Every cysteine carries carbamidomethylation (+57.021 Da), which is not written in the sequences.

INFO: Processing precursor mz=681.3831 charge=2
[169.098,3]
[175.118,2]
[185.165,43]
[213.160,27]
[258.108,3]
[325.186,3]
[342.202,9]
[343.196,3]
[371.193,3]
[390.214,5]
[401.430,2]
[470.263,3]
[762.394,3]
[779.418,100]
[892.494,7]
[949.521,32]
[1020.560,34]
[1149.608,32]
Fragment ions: 169.098 = PA internal; 175.118 = y1; 185.165 = a2; 213.160 = b2; 258.108 = EAG internal; 342.202 = b3; 371.193 = EAGL internal; 390.214 = y7^2+; 470.263 = b5; 762.394 = y7-NH3; 779.418 = y7; 892.494 = y8; 949.521 = y9; 1020.560 = y10; 1149.608 = y11
Rank 1: LVEAGLPAFAAFR (high)
PTMs: none
Molecular formula: C65H100N16O16
Precursor mass error: +1.0 ppm
Bonds covered: 6 of 12
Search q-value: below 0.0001
Precursor neutral mass: 1360.752 Da

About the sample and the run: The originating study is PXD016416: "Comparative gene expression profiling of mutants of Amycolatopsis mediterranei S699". The sample was taken from Amycolatopsis mediterranei S699. Sample details: material: cells. The digestion used trypsin. Acquisition instrument: Q Exactive.